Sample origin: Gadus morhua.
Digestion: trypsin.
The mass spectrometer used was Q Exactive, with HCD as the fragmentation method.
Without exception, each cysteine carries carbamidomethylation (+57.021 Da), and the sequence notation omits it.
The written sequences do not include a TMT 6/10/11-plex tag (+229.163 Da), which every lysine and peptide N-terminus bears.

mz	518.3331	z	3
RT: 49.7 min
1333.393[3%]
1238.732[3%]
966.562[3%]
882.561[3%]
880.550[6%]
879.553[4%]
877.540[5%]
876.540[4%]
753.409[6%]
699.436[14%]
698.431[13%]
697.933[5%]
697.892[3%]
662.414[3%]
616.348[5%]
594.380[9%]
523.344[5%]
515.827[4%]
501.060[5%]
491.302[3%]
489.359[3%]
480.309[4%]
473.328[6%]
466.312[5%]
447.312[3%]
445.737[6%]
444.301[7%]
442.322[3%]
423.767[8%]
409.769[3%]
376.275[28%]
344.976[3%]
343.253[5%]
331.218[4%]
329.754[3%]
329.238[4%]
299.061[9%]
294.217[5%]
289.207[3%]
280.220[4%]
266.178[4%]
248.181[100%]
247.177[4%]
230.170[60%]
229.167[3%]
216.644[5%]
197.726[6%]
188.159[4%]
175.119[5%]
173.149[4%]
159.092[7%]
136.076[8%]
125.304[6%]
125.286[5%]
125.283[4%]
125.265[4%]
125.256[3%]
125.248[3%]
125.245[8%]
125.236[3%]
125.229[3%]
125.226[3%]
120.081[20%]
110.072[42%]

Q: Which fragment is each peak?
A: [(376.275, "y1"), (523.344, "y2"), (594.380, "y3"), (966.562, "y6"), (294.217, "b1++"), (423.767, "b3++"), (480.309, "b4++"), (515.827, "b5++"), (120.081, "imm. F"), (230.170, "tag ion")]

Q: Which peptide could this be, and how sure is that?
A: KVCLAFK
Confidence in the match: 0.95

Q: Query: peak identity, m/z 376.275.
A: That peak, m/z 376.275, is y1: the last residue (K), charge 1+.